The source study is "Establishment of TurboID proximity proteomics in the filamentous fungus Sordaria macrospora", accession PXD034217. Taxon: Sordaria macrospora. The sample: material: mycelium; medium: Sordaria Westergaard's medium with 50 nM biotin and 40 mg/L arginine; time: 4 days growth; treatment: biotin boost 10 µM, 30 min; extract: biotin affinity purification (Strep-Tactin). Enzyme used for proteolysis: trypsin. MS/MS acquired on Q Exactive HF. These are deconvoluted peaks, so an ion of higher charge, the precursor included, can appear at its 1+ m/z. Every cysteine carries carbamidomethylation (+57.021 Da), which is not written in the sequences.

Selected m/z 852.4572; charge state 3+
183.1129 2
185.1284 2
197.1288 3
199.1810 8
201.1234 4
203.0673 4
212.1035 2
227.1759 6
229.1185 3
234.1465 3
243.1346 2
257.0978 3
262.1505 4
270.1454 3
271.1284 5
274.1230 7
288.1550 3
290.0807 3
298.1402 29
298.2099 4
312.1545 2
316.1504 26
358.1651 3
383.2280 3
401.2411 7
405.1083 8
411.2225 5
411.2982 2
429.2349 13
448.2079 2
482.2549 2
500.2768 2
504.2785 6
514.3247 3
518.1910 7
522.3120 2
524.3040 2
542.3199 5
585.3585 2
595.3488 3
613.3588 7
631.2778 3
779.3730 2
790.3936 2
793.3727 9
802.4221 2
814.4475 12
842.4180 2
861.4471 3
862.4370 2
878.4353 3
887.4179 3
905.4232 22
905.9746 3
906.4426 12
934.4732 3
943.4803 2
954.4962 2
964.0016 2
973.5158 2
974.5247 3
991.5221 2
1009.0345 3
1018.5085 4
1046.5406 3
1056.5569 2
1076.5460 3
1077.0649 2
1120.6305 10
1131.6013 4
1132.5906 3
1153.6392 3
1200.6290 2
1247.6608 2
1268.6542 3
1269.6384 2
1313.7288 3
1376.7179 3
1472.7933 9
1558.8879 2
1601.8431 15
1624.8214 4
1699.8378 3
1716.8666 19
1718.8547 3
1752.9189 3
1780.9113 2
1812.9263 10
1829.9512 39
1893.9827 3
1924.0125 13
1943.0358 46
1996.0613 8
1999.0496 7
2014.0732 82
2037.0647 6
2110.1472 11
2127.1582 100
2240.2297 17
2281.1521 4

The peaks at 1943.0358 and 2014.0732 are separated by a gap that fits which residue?
Here the gap is 71.0374, a match for alanine (A) with its residue mass of 71.0371.

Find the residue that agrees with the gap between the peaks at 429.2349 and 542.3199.
The match is leucine or isoleucine (L/I): gap 113.0850, residue mass 113.0841.

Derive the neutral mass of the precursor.
Multiplying (m/z − 1.00728) by 3 gives a neutral mass of 2554.350 Da.

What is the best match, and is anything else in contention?
N[Deamidated]SLILAILDEYRPNKPNVGNVSK
P(correct): 95%

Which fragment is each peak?
183.1129,internal SL-H2O
185.1284,internal LA
199.1810,internal LI-CO
201.1234,internal SL
203.0673,b2+
212.1035,internal PN
227.1759,internal LI
229.1185,internal LD
234.1465,y2+
288.1550,a3+
298.1402,b3-H2O+
316.1504,b3+
401.2411,a4+
411.2225,b4-H2O+
411.2982,internal LILA
429.2349,b4+
504.2785,y5+
514.3247,a5+
524.3040,b5-H2O+
542.3199,b5+
585.3585,a6+
595.3488,b6-H2O+
613.3588,b6+
814.4475,y8+
1120.6305,y20++
1153.6392,y11+
1472.7933,y13+
1601.8431,y14+
1699.8378,y15-NH3+
1716.8666,y15+
1812.9263,y16-NH3+
1829.9512,y16+
1943.0358,y17+
1996.0613,y18-H2O+
2014.0732,y18+
2110.1472,y19-NH3+
2127.1582,y19+
2240.2297,y20+

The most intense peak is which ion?
The ion at m/z 2127.1582 is y19+, corresponding to the last 19 residues (LAILDEYRPNKPNVGNVSK), charge 1+.

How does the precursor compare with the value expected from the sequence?
The calculated m/z is 852.4658, so the error is -10.1 ppm.